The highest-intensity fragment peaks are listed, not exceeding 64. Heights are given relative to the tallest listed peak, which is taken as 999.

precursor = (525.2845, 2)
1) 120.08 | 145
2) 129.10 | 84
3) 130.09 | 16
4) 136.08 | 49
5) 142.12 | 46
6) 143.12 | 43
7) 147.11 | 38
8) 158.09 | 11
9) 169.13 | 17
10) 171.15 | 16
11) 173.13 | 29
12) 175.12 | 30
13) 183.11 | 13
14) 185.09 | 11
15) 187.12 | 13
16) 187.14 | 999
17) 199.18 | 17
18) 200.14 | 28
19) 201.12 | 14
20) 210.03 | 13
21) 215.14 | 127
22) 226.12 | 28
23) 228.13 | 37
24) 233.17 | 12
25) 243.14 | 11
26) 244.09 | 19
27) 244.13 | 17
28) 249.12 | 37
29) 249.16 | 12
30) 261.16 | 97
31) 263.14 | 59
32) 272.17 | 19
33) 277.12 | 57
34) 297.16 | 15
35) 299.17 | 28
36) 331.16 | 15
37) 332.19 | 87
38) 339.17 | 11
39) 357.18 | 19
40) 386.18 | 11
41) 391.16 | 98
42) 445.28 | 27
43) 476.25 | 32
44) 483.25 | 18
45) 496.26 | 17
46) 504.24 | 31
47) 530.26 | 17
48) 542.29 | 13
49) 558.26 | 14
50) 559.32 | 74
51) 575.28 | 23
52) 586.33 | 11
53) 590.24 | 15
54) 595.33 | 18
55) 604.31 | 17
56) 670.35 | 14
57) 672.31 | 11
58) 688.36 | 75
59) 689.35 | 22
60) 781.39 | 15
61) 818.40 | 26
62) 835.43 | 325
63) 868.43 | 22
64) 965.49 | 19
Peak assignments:
147.11 → y1 +K
261.16 → y2 +N
332.19 → y3 +A
445.28 → y4 +L
559.32 → y5 +N
688.36 → y6 +E
835.43 → y7 +F
215.14 → b2 +TI
129.10 → y1-H2O
130.09 → y1-NH3
243.14 → y2-H2O
244.13 → y2-NH3
542.29 → y5-NH3
670.35 → y6-H2O
818.40 → y7-NH3
187.14 → a2
200.14 → NL-CO internal
228.13 → NL internal
244.09 → EN internal
249.12 → FE-CO internal
277.12 → FE internal
299.17 → NLA internal
339.17 → ENL-H2O internal
357.18 → ENL internal
391.16 → FEN internal
504.24 → IFEN internal
120.08 → Imm-F
Proposed peptides:
1. TIFENLANK (prob. 0.99)
Molecular formula: C47H76N12O15
Specificity: one end was not made by the enzyme
Order not shown by the fragments: T1-I2

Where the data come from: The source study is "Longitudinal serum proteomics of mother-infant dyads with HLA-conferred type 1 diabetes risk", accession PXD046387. The sample derives from Homo sapiens. Serum diluted in 8 M urea, reduced (DTT), alkylated (IAA), trypsin digested, SepPak desalted; 500 ng on EASY-nLC 1200 with 40 cm C18 column, Q Exactive HF, data-dependent top-15 HCD. Conditions of this sample: material: cord blood serum; clinical group: HLA-conferred type 1 diabetes risk; time: birth. The digesting enzyme was trypsin. Measured on Q Exactive HF (HCD).